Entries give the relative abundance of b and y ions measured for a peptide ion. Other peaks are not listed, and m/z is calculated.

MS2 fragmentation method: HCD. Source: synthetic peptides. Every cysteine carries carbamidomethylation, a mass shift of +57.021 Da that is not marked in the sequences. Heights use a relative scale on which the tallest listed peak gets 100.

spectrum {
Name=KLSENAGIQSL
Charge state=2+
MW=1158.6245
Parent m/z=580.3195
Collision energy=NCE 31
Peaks
mass=700.362 | rel=100 | assignment=b7
mass=219.134 | rel=99 | assignment=y2
mass=813.446 | rel=92 | assignment=b8
mass=941.505 | rel=57 | assignment=b9
mass=132.102 | rel=48 | assignment=y1
mass=347.193 | rel=14 | assignment=y3
mass=643.341 | rel=14 | assignment=b6
mass=350.685 | rel=10 | assignment=b7++
mass=322.174 | rel=8 | assignment=b6++
mass=514.772 | rel=8 | assignment=b10++
mass=1028.537 | rel=6 | assignment=b10
mass=458.261 | rel=6 | assignment=b4
}

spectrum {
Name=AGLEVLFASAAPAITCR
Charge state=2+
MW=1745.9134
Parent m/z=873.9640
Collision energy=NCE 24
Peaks
mass=717.371 | rel=100 | assignment=y6
mass=946.477 | rel=75 | assignment=y9
mass=1164.583 | rel=73 | assignment=y11
mass=1017.515 | rel=70 | assignment=y10
mass=788.408 | rel=69 | assignment=y7
mass=859.445 | rel=43 | assignment=y8
mass=1277.667 | rel=35 | assignment=y12
mass=583.345 | rel=31 | assignment=b6
mass=470.261 | rel=28 | assignment=b5
mass=801.451 | rel=27 | assignment=b8
mass=730.413 | rel=22 | assignment=b7
mass=1030.557 | rel=17 | assignment=b11
mass=436.197 | rel=17 | assignment=y3
mass=371.193 | rel=15 | assignment=b4
mass=888.483 | rel=10 | assignment=b9
mass=959.520 | rel=8 | assignment=b10
mass=1376.735 | rel=7 | assignment=y13
mass=242.150 | rel=5 | assignment=b3
mass=549.281 | rel=3 | assignment=y4
mass=335.150 | rel=3 | assignment=y2
mass=175.119 | rel=2 | assignment=y1
mass=1311.731 | rel=2 | assignment=b14
mass=620.318 | rel=1 | assignment=y5
mass=1198.647 | rel=1 | assignment=b13
mass=688.871 | rel=1 | assignment=y13++
mass=1505.778 | rel=1 | assignment=y14
mass=639.337 | rel=1 | assignment=y12++
mass=582.795 | rel=1 | assignment=y11++
}

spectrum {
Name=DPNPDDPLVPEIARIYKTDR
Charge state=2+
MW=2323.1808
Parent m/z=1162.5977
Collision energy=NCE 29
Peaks
mass=1105.084 | rel=100 | assignment=y19++
mass=835.983 | rel=88 | assignment=y14++
mass=893.497 | rel=17 | assignment=y15++
mass=175.119 | rel=6 | assignment=y1
mass=1056.558 | rel=4 | assignment=y18++
mass=999.536 | rel=3 | assignment=y17++
mass=654.237 | rel=1 | assignment=b6
mass=963.442 | rel=1 | assignment=b9
mass=681.380 | rel=1 | assignment=y11++
mass=539.210 | rel=1 | assignment=b5
mass=1361.754 | rel=1 | assignment=y11
mass=1670.959 | rel=1 | assignment=y14
mass=1135.658 | rel=1 | assignment=y9
mass=951.010 | rel=1 | assignment=y16++
mass=730.915 | rel=1 | assignment=y12++
mass=1075.542 | rel=1 | assignment=b19++
mass=864.373 | rel=1 | assignment=b8
mass=327.130 | rel=1 | assignment=b3
mass=519.289 | rel=1 | assignment=y4
mass=795.436 | rel=1 | assignment=y6
mass=290.146 | rel=1 | assignment=y2
}

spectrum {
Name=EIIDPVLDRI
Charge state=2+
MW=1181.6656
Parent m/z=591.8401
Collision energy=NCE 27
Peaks
mass=712.435 | rel=100 | assignment=y6
mass=827.462 | rel=49 | assignment=y7
mass=940.546 | rel=42 | assignment=y8
mass=356.721 | rel=39 | assignment=y6++
mass=243.134 | rel=33 | assignment=b2
mass=516.314 | rel=16 | assignment=y4
mass=414.235 | rel=8 | assignment=y7++
mass=403.230 | rel=7 | assignment=y3
mass=615.382 | rel=6 | assignment=y5
mass=471.245 | rel=5 | assignment=b4
mass=288.203 | rel=4 | assignment=y2
mass=356.218 | rel=3 | assignment=b3
mass=470.777 | rel=2 | assignment=y8++
mass=132.102 | rel=1 | assignment=y1
mass=667.366 | rel=1 | assignment=b6
}

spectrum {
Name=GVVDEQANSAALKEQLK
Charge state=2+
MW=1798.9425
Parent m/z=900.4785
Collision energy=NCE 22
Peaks
mass=500.235 | rel=100 | assignment=b5
mass=628.294 | rel=58 | assignment=b6
mass=715.386 | rel=50 | assignment=y13++
mass=822.434 | rel=48 | assignment=y15++
mass=772.899 | rel=40 | assignment=y14++
mass=517.298 | rel=30 | assignment=y4
mass=1101.626 | rel=25 | assignment=y10
mass=147.113 | rel=25 | assignment=y1
mass=645.393 | rel=22 | assignment=y5
mass=1155.564 | rel=19 | assignment=b12
mass=987.583 | rel=16 | assignment=y9
mass=829.514 | rel=16 | assignment=y7
mass=827.426 | rel=15 | assignment=b16++
mass=388.255 | rel=14 | assignment=y3
mass=699.331 | rel=13 | assignment=b7
mass=260.197 | rel=13 | assignment=y2
mass=758.477 | rel=13 | assignment=y6
mass=770.884 | rel=12 | assignment=b15++
mass=1412.702 | rel=8 | assignment=b14
mass=1042.480 | rel=7 | assignment=b11
mass=1544.792 | rel=7 | assignment=y14
mass=256.166 | rel=7 | assignment=b3
mass=650.865 | rel=7 | assignment=y12++
mass=1540.760 | rel=6 | assignment=b15
mass=371.193 | rel=6 | assignment=b4
mass=157.097 | rel=5 | assignment=b2
}

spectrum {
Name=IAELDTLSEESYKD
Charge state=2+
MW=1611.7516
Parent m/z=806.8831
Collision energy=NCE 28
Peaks
mass=314.171 | rel=100 | assignment=b3
mass=185.128 | rel=92 | assignment=b2
mass=1186.511 | rel=75 | assignment=y10
mass=857.352 | rel=70 | assignment=y7
mass=1071.484 | rel=40 | assignment=y9
mass=1299.595 | rel=40 | assignment=y11
mass=1428.638 | rel=31 | assignment=y12
mass=970.436 | rel=31 | assignment=y8
mass=262.140 | rel=29 | assignment=y2
mass=512.235 | rel=27 | assignment=y4
mass=641.278 | rel=19 | assignment=y5
mass=770.320 | rel=17 | assignment=y6
mass=1499.675 | rel=17 | assignment=y13
mass=427.255 | rel=17 | assignment=b4
mass=643.330 | rel=16 | assignment=b6
mass=542.282 | rel=14 | assignment=b5
mass=425.203 | rel=10 | assignment=y3
mass=756.414 | rel=6 | assignment=b7
mass=714.822 | rel=4 | assignment=y12++
mass=750.341 | rel=3 | assignment=y13++
mass=1101.531 | rel=3 | assignment=b10
mass=650.301 | rel=2 | assignment=y11++
mass=843.446 | rel=1 | assignment=b8
mass=972.488 | rel=1 | assignment=b9
mass=1188.563 | rel=1 | assignment=b11
mass=1351.626 | rel=1 | assignment=b12
mass=134.045 | rel=1 | assignment=y1
mass=740.364 | rel=1 | assignment=b13++
}

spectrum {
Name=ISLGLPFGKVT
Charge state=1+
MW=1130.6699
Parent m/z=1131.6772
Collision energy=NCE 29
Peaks
mass=648.372 | rel=100 | assignment=y6
mass=1012.619 | rel=37 | assignment=b10
mass=371.229 | rel=16 | assignment=b4
mass=913.551 | rel=11 | assignment=b9
mass=404.250 | rel=8 | assignment=y4
mass=818.477 | rel=8 | assignment=y8
mass=931.561 | rel=7 | assignment=y9
mass=761.456 | rel=6 | assignment=y7
mass=484.313 | rel=5 | assignment=b5
mass=1018.593 | rel=5 | assignment=y10
mass=347.229 | rel=4 | assignment=y3
mass=728.434 | rel=4 | assignment=b7
mass=785.456 | rel=3 | assignment=b8
mass=581.366 | rel=2 | assignment=b6
mass=551.319 | rel=2 | assignment=y5
mass=201.123 | rel=2 | assignment=b2
mass=314.207 | rel=1 | assignment=b3
mass=219.134 | rel=1 | assignment=y2
}

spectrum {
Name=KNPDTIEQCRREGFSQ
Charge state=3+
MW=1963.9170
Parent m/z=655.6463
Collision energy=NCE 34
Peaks
mass=861.897 | rel=100 | assignment=y14++
mass=755.857 | rel=29 | assignment=y12++
mass=918.918 | rel=28 | assignment=y15++
mass=813.370 | rel=10 | assignment=y13++
mass=584.270 | rel=7 | assignment=y9++
mass=243.145 | rel=6 | assignment=b2
mass=147.076 | rel=4 | assignment=y1
mass=234.108 | rel=3 | assignment=y2
mass=648.791 | rel=3 | assignment=y10++
mass=705.333 | rel=3 | assignment=y11++
mass=556.273 | rel=2 | assignment=b5
mass=723.342 | rel=1 | assignment=y6
mass=909.931 | rel=1 | assignment=b15++
}